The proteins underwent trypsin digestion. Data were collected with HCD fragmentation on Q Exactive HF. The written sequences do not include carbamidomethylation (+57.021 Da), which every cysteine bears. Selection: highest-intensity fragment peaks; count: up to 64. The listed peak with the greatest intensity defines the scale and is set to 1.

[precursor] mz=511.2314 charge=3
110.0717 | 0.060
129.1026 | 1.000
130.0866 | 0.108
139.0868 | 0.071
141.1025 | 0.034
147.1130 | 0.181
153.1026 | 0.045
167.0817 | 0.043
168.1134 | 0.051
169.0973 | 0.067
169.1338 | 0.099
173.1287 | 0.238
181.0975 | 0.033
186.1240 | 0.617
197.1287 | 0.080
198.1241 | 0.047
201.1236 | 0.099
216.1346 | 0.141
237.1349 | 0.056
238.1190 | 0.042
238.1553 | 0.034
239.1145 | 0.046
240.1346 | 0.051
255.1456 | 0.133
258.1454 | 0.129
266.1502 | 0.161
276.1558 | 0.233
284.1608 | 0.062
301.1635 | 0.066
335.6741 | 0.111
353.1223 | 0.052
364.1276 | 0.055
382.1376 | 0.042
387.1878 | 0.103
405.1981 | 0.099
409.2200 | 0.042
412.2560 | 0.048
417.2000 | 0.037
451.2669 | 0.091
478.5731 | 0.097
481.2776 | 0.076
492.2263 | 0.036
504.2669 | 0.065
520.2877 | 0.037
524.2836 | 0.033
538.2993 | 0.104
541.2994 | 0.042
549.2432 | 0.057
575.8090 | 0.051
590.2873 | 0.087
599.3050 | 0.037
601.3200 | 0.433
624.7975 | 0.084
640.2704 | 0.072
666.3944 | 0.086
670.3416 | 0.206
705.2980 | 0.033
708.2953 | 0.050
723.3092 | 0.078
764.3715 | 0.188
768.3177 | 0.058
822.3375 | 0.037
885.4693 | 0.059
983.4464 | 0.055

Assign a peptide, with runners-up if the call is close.
GKS(ph)PVSKS(ph)PVEEK
Probability correct: 99%

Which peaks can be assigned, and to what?
- 129.1026: y1-H2O
- 186.1240: b2
- 601.3200: y5
- 276.1558: y2
- 670.3416: y6-H3PO4
- 764.3715: b7
- 147.1130: y1
- 266.1502: int PVS-H2O
- 216.1346: int SK
- 255.1456: b3-H3PO4
- 258.1454: y2-H2O
- 335.6741: y6-H3PO4²⁺
- 130.0866: y1-NH3
- 538.2993: b6-H3PO4
- 387.1878: y3-H2O
- 169.1338: int PV-CO
- 405.1981: y3
- 478.5731: prec-H3PO4³⁺
- 451.2669: b5-H3PO4
- 590.2873: y10²⁺
- 666.3944: b7-H3PO4
- 624.7975: y11-H3PO4²⁺
- 197.1287: int PV
- 169.0973: b2-NH3
- 301.1635: y5²⁺
- 504.2669: y4
- 284.1608: int PVS
- 885.4693: y8-H3PO4
- 768.3177: y6
- 549.2432: b5
- 364.1276: int S(ph)PV
- 983.4464: y8
- 353.1223: b3
- 168.1134: b2-H2O
- 412.2560: int PVSK
- 198.1241: int SK-H2O
- 541.2994: y10-H3PO4²⁺
- 417.2000: b8-H3PO4²⁺
- 492.2263: y8²⁺

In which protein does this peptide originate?
Neurofilament medium polypeptide (NEFM, P07197), residues 665 to 677.

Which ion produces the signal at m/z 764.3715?
The peak at m/z 764.3715 is assigned to b7, which represents the first 7 residues (GKSPVSK), charge 1+.

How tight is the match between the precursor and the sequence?
Theoretical m/z = 511.2317, thus error = -0.5 ppm.

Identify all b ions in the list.
b2, b3, b5 and b7.